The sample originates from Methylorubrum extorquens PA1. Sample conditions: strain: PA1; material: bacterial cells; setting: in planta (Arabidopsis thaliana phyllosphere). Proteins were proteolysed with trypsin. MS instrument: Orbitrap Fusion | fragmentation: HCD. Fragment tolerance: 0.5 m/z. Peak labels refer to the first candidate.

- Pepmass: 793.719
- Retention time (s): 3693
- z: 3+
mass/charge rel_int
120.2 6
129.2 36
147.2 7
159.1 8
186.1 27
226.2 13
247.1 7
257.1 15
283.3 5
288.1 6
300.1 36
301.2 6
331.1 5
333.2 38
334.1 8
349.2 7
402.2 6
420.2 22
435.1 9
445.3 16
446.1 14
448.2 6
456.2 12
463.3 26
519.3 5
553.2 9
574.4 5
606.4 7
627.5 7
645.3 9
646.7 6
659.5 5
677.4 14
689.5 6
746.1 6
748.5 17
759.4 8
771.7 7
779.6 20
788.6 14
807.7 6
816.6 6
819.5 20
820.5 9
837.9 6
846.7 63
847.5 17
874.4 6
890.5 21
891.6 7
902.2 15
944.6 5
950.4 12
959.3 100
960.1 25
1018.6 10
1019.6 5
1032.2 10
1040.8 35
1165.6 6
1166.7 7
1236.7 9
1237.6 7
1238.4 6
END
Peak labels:
147.2 → y1 +K
333.2 → y2 +W
448.2 → y3 +D
519.3 → y4 +A
606.4 → y5 +S
677.4 → y6 +A
748.5 → y7 +A
819.5 → y8 +A
890.5 → y9 +A
1018.6 → y10 +Q
1165.6 → y11 +F
1236.7 → y12 +A
846.7 → y16^2+
959.3 → y18^2+ +PQ
1040.8 → y19^2+ +Y
300.1 → b3 +[Carbamyl]-AGK
463.3 → b4 +Y
816.6 → b15^2+
129.2 → y1-H2O
659.5 → y6-H2O
574.4 → y11-H2O^2+
283.3 → b3-NH3
445.3 → b4-H2O
120.2 → imm F
159.1 → imm W
820.5 → y8 M+1
891.6 → y9 M+1
1019.6 → y10 M+1
1237.6 → y12 M+1
Putative peptide: [Carbamyl]-AGKYPQPDDKAFQAAAASADWK
Confidence: 0.85
Modifications: carbamylation on the N-terminus; Molecular formula: C106H155N29O34; Intensity explained: 60%; Neutral mass: 2378.135 Da